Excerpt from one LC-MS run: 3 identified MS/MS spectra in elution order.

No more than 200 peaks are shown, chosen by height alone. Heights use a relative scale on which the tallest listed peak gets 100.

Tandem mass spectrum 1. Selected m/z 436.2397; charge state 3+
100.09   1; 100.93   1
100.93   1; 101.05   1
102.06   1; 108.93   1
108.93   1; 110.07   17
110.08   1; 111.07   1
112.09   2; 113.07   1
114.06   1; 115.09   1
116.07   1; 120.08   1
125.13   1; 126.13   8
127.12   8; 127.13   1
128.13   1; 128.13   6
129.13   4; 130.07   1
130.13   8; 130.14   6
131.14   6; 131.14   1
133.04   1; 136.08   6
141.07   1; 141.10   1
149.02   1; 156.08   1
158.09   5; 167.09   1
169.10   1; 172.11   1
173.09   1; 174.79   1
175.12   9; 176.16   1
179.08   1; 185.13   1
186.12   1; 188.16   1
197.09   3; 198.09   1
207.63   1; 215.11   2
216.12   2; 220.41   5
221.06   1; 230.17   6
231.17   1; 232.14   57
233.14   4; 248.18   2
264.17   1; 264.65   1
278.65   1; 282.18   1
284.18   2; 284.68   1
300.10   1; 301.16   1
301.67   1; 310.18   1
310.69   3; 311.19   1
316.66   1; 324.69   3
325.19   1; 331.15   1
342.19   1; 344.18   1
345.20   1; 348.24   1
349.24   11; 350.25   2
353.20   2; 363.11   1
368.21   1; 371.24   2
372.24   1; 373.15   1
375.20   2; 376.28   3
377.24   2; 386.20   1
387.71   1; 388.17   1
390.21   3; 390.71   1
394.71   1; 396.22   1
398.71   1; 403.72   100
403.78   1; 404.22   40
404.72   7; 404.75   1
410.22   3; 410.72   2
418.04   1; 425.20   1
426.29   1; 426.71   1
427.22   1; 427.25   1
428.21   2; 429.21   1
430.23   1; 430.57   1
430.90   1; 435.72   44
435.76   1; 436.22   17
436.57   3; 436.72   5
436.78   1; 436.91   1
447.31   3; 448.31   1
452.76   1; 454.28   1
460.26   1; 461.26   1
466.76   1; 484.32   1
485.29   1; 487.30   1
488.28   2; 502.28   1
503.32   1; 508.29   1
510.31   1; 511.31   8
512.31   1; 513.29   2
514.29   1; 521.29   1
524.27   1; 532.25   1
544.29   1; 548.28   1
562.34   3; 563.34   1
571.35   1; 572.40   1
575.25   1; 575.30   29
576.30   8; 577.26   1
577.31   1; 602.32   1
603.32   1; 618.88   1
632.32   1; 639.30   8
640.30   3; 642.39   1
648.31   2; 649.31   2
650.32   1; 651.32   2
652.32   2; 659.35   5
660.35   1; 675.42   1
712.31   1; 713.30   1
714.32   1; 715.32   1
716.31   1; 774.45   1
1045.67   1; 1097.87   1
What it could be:
  (+229.16)-E(-18.01)IGHGNLAER [85%]
Bond coverage: 8 of 9 | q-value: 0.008
Annotation:
| m/z | ion |
|---|---|
| 110.07 | immonium H |
| 175.12 | y1 |
| 127.12 | reporter ion |
| 511.31 | b3 |
| 130.13 | reporter ion |
| 126.13 | reporter ion |
| 131.14 | reporter ion |
| 130.14 | reporter ion |
| 128.13 | reporter ion |
| 230.17 | tag ion |
| 659.35 | y6 |
| 158.09 | y1-NH3 |
| 129.13 | reporter ion |
| 410.22 | b6²⁺ |
| 324.69 | b4²⁺ |
| 112.09 | immonium R-NH3 |
| 353.20 | b5²⁺ |
| 410.72 | b6²⁺ iso1 |
| 375.20 | y3 |
| 488.28 | y4 |
| 660.35 | y6 iso1 |
| 512.31 | b3 iso1 |
| 398.71 | y7²⁺ |
| 602.32 | y5 |
| 301.67 | y5²⁺ |
| 102.06 | immonium E |
| 430.57 | prec-NH3³⁺ |
| 325.19 | b4²⁺ iso1 |
| 111.07 | immonium H iso1 |
| 454.28 | b2 |
| 502.28 | b8²⁺ |
| 127.13 | reporter ion |
| 466.76 | b7²⁺ |
| 426.29 | a2 |
| 128.13 | reporter ion |
| 430.23 | prec-H2O³⁺ |
| 131.14 | reporter ion |
| 430.90 | prec-NH3³⁺ iso1 |
| 603.32 | y5 iso1 |
| 231.17 | tag ion iso1 |

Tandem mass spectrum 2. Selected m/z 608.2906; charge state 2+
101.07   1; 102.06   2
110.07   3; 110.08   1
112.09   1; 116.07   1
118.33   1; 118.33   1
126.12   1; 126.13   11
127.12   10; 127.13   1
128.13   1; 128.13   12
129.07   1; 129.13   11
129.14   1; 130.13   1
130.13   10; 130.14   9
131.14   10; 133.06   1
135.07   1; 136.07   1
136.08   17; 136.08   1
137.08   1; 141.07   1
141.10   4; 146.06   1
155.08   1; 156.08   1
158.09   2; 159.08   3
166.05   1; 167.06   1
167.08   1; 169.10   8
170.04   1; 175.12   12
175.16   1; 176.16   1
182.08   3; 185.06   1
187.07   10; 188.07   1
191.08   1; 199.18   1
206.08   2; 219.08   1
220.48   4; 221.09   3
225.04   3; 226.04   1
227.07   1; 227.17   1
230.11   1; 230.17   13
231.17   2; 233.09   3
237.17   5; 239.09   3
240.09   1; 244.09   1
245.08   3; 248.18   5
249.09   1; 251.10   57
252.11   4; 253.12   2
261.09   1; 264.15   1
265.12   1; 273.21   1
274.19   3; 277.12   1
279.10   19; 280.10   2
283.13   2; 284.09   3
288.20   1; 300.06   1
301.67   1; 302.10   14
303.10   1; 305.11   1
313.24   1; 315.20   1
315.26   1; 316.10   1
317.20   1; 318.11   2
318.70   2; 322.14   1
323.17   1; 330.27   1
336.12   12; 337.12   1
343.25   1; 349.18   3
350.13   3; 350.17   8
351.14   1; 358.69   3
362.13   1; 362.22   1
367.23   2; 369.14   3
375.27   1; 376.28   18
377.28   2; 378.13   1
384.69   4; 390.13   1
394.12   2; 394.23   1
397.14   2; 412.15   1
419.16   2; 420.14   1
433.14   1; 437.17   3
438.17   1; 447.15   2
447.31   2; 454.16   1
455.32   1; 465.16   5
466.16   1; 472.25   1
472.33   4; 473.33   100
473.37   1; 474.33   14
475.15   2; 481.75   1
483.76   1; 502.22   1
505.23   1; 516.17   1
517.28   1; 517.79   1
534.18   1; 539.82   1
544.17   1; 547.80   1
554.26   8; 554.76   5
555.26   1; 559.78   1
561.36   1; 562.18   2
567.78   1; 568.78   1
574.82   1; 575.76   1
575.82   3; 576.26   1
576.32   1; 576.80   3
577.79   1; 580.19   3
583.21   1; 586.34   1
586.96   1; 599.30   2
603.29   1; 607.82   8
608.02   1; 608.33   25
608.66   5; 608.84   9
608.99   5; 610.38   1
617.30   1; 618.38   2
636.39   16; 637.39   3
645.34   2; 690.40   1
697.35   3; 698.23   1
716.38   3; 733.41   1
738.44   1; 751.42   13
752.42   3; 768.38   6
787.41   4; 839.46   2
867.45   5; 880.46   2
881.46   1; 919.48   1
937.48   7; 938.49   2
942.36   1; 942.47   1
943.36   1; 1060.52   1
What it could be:
  DYGEDYPK(+229.16) [99%]
Bond coverage: 6 of 7 | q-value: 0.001
Annotation:
| m/z | ion |
|---|---|
| 473.33 | y2 |
| 251.10 | a2 |
| 279.10 | b2 |
| 376.28 | y1 |
| 136.08 | immonium Y |
| 636.39 | y3 |
| 302.10 | int(GED) |
| 474.33 | y2 iso1 |
| 751.42 | y4 |
| 230.17 | tag ion |
| 128.13 | reporter ion |
| 336.12 | b3 |
| 129.13 | reporter ion |
| 126.13 | reporter ion |
| 130.13 | reporter ion |
| 127.12 | reporter ion |
| 131.14 | reporter ion |
| 187.07 | int(GE) |
| 130.14 | reporter ion |
| 937.48 | y6 |
| 465.16 | b4 |
| 252.11 | a2 iso1 |
| 437.17 | a4 |
| 350.13 | int(YGE) |
| 752.42 | y4 iso1 |
| 637.39 | y3 iso1 |
| 221.09 | int(YG) |
| 245.08 | int(ED) |
| 159.08 | int(GE-CO) |
| 580.19 | b5 |
| 284.09 | int(GED-H2O) |
| 102.06 | immonium E |
| 562.18 | b5-H2O |
| 447.15 | b4-H2O |
| 318.11 | b3-H2O |
| 280.10 | b2 iso1 |
| 377.28 | y1 iso1 |
| 618.38 | y3-H2O |
| 880.46 | y5 |
| 231.17 | tag ion iso1 |
| 938.49 | y6 iso1 |
| 128.13 | reporter ion |
| 127.13 | reporter ion |
| 129.14 | reporter ion |
| 337.12 | b3 iso1 |
| 303.10 | int(GED) iso1 |
| 261.09 | b2-H2O |
| 137.08 | immonium Y iso1 |
| 466.16 | b4 iso1 |
| 455.32 | y2-H2O |
| 881.46 | y5 iso1 |
| 733.41 | y4-H2O |
| 227.07 | int(ED-H2O) |
| 351.14 | int(YGE) iso1 |
| 126.12 | reporter ion |
| 130.13 | reporter ion |
| 438.17 | a4 iso1 |
| 919.48 | y6-H2O |

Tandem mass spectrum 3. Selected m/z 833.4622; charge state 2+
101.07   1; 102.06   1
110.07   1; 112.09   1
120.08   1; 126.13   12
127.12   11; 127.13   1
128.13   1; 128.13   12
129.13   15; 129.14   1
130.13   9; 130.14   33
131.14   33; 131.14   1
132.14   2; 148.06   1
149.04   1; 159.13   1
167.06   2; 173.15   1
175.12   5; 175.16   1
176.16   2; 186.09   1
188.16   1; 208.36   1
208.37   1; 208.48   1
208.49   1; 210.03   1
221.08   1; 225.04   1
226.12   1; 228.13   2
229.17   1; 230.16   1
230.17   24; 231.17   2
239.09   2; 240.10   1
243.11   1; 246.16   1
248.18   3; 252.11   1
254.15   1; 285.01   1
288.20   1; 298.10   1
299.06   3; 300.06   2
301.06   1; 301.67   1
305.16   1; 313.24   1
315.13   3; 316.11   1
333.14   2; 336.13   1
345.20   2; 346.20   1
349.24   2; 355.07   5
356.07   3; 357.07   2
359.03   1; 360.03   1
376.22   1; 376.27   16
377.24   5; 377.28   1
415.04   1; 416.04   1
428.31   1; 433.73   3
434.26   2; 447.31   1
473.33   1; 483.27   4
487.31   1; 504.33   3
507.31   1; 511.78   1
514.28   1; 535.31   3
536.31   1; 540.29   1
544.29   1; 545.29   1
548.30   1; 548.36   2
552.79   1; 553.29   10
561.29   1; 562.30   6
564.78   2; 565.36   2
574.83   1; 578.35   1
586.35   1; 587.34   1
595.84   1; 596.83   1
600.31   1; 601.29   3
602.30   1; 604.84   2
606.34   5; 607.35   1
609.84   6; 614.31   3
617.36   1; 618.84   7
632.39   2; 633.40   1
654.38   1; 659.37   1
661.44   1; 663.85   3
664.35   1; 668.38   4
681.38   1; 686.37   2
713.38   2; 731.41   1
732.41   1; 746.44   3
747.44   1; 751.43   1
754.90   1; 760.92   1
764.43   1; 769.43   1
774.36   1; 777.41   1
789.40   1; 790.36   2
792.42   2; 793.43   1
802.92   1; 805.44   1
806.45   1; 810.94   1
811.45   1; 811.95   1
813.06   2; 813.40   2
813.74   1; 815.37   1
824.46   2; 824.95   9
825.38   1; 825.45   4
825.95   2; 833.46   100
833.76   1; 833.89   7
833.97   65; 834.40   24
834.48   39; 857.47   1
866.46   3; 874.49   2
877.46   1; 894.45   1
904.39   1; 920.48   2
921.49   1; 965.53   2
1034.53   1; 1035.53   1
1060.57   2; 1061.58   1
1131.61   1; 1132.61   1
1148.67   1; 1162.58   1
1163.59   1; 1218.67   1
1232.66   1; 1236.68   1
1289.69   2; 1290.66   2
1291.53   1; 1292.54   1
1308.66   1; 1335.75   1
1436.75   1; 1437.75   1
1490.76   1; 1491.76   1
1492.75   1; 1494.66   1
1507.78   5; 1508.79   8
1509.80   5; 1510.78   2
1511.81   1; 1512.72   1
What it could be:
  (+229.16)-FGTAWQNQQK(+229.16) [99%]
Bond coverage: 9 of 9 | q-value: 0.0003
Annotation:
| m/z | ion |
|---|---|
| 833.46 | prec²⁺ |
| 130.14 | reporter ion |
| 131.14 | reporter ion |
| 230.17 | tag ion |
| 376.27 | y1 |
| 129.13 | reporter ion |
| 128.13 | reporter ion |
| 126.13 | reporter ion |
| 127.12 | reporter ion |
| 824.95 | prec-NH3²⁺ |
| 130.13 | reporter ion |
| 606.34 | b4 |
| 377.24 | b1 |
| 825.45 | prec-NH3²⁺ iso1 |
| 746.44 | y4 |
| 535.31 | b3 |
| 504.33 | y2 |
| 1060.57 | y6 |
| 874.49 | y5 |
| 792.42 | b5 |
| 824.46 | prec-H2O²⁺ |
| 632.39 | y3 |
| 349.24 | a1 |
| 1289.69 | y9 |
| 434.26 | b2 |
| 132.14 | reporter ion iso1 |
| 920.48 | b6 |
| 825.95 | prec-NH3²⁺ iso2 |
| 231.17 | tag ion iso1 |
| 1131.61 | y7 |
| 377.28 | y1 iso1 |
| 101.07 | immonium Q |
| 1034.53 | b7 |
| 129.14 | reporter ion |
| 1162.58 | b8 |
| 1035.53 | b7 iso1 |
| 128.13 | reporter ion |
| 607.35 | b4 iso1 |
| 747.44 | y4 iso1 |
| 1232.66 | y8 |
| 507.31 | a3 |
| 131.14 | reporter ion |
| 1132.61 | y7 iso1 |
| 764.43 | a5 |
| 536.31 | b3 iso1 |
| 793.43 | b5 iso1 |
| 120.08 | immonium F |
| 127.13 | reporter ion |
| 857.47 | y5-NH3 |
| 633.40 | y3 iso1 |
| 921.49 | b6 iso1 |
| 1061.58 | y6 iso1 |
| 578.35 | a4 |
| 487.31 | y2-NH3 |
| 1163.59 | b8 iso1 |

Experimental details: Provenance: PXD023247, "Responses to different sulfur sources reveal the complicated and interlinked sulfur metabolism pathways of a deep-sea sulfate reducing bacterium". Organism: Oceanidesulfovibrio marinus. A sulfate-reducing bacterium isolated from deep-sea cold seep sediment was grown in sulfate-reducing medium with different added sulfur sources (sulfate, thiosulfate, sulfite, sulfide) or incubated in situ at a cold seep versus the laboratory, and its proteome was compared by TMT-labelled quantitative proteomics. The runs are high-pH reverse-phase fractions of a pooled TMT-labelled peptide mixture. Conditions of this sample: run type: fraction series; strain: CS1; material: cells. The protein sample was treated with trypsin for digestion. Instrument and fragmentation method: Q Exactive Plus, HCD.